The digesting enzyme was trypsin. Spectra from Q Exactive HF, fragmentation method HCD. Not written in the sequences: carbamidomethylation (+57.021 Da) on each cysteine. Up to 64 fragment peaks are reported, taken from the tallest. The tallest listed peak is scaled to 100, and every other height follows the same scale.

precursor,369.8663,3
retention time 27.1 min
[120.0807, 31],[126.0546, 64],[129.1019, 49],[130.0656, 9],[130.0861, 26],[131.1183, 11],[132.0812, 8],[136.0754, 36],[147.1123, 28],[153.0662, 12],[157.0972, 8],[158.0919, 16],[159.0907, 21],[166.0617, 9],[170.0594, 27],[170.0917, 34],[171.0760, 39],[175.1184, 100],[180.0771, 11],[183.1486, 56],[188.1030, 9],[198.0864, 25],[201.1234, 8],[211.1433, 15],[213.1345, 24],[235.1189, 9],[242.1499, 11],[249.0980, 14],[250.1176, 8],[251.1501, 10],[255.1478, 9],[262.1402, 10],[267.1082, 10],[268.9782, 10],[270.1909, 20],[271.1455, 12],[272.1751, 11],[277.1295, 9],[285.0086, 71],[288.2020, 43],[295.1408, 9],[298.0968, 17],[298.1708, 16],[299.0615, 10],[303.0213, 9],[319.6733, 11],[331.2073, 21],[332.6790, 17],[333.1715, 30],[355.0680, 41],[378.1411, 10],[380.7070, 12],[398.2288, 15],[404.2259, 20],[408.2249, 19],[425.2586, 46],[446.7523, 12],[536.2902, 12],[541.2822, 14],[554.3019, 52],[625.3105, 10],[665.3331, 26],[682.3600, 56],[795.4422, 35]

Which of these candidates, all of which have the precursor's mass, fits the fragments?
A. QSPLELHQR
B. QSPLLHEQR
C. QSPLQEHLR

QSPLQEHLR, candidate C. Count the b and y ions that match: 5 for A, 5 for B and 9 for C.

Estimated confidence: almost certain, 99%
Ions assigned:
y1-NH3+: 158.0919
y1+: 175.1184
a2+: 188.1030
b2-H2O+: 198.0864
y3++: 213.1345
y2-H2O+: 270.1909
y2+: 288.2020
b3-H2O+: 295.1408
y7+++: 298.1708
y5-H2O++: 332.6790
y5-NH3++: 333.1715
y6++: 398.2288
b4-H2O+: 408.2249
y3+: 425.2586
y7++: 446.7523
b5-H2O+: 536.2902
b5+: 554.3019
b6-H2O+: 665.3331
y5+: 682.3600
y6+: 795.4422